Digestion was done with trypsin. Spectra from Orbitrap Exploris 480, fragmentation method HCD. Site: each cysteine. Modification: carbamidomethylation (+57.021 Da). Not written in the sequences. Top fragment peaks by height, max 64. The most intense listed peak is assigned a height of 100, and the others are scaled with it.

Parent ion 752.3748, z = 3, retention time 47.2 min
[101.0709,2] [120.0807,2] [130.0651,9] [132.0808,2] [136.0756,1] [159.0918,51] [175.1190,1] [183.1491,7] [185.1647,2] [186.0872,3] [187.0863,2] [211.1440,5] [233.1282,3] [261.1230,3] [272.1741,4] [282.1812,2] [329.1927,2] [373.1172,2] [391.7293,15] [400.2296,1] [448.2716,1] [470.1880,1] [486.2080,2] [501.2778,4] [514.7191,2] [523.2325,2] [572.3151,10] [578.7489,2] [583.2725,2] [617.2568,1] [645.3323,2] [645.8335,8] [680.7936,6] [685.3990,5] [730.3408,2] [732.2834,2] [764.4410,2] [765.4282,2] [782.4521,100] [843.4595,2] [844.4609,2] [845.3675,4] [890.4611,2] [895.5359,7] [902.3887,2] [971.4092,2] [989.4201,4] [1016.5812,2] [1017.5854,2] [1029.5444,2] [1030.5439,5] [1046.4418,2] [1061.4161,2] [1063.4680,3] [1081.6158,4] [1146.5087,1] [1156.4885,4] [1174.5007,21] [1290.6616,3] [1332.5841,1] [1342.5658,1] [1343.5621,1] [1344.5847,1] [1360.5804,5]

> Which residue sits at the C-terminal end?
Arginine, i.e. R.

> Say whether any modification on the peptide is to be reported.
No, nothing to report.

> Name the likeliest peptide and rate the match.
{"LPADGEFDGSGQWIPLATAGPR": "near certain"}

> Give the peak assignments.
  101.0709 imm. Q
  120.0807 imm. F
  159.0918 imm. W
  175.1190 y1
  183.1491 a2
  186.0872 int(GQ)
  211.1440 b2
  272.1741 y2
  282.1812 b3
  329.1927 y3
  391.7293 y8(2+)
  400.2296 y4
  448.2716 y9(2+)
  470.1880 int(PADGE)
  501.2778 y5
  572.3151 y6
  583.2725 b6
  617.2568 int(PADGEF)
  685.3990 y7
  730.3408 b7
  764.4410 y8-H2O
  765.4282 y8-NH3
  782.4521 y8
  845.3675 b8
  895.5359 y9
  902.3887 b9
  971.4092 b10-H2O
  989.4201 b10
  1046.4418 b11
  1081.6158 y10
  1146.5087 a12
  1156.4885 b12-H2O
  1174.5007 b12
  1332.5841 a13
  1342.5658 b13-H2O
  1343.5621 b13-NH3
  1360.5804 b13

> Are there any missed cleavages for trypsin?
Zero missed sites.

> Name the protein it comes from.
Phosphatase (C0Q91_16465, A0AB37XB90, Streptomyces albidoflavus), residues 451 to 472; number of other genes with the same peptide: 2.

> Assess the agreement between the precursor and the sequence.
Calculated m/z: 752.3746; error: +0.3 ppm.